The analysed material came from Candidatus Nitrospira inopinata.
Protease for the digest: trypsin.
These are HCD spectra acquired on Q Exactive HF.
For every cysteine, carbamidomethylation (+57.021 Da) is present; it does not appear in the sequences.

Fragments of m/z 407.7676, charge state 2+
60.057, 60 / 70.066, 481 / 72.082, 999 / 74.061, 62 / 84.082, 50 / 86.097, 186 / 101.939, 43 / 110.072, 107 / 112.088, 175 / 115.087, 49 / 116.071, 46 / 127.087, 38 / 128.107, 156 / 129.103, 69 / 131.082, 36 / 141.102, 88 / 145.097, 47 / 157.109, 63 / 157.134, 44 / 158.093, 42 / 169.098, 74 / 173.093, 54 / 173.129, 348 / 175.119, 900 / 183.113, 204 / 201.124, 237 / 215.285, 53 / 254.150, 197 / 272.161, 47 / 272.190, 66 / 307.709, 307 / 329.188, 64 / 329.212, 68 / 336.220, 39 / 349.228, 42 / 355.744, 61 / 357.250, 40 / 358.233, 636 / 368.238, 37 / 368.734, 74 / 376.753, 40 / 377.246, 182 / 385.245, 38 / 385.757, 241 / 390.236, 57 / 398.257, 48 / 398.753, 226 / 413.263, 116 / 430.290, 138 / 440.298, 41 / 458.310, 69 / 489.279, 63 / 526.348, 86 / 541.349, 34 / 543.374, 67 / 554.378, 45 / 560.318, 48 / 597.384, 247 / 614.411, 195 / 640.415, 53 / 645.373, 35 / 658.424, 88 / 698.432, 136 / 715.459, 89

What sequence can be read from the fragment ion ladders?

Since the precursor at m/z 407.7676 has charge 2+, its neutral mass is 813.521 Da.

y-ion ladder, read starting at the C-terminus, from H2O plus a proton (19.018):
y1 175.119: +156.101 = R
y3 430.290: +255.171 = maybe R + V; order not shown
y4 543.374: +113.084 = L/I
y5 614.411: +71.037 = A
y6 715.459: +101.048 = T
End of the y ladder to MH+: 99.07 = V

The b ions, taken from the N-terminus, build up from a proton (1.007):
b2 201.124: +200.117 = maybe L/I + S, or T + V; order not shown
b3 272.161: +71.037 = A
b4 385.245: +113.084 = L/I
b6 640.415: +255.170 = maybe R + V; order not shown
Going from the last b ion to the whole peptide (MH+ minus water): 156.10 = R

Result: VTAL[gap 255.170]R, incomplete where a mass is shown. I and L are not distinguished.

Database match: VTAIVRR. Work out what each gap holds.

Gap 255.170 -> VR (255.170)
Whole peptide: calculated 813.518 Da, measured 813.521.

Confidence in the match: highly likely, 90%
Fragment matches: y1 +R (175.119), y3 +VR (430.290), y4 +I (543.374), y4++ (272.190), y5 +A (614.411), y5++ (307.709), y6 +T (715.459), y6++ (358.233), b2 +VT (201.124), b3 +A (272.161), b4 +I (385.245), b6 +VR (640.415), y1-H2O (157.109), y1-NH3 (158.093), y3-NH3 (413.263), y4-NH3 (526.348), y5-NH3 (597.384), y6-NH3 (698.432), y6-H2O++ (349.228), b2-H2O (183.113), b3-H2O (254.150), a2 (173.129), a4 (357.250), TA-CO internal (145.097), TA internal (173.093), AIVR internal (440.298), immonium V (72.082), immonium T (74.061), immonium L/I (86.097), immonium R-NH3 (112.088)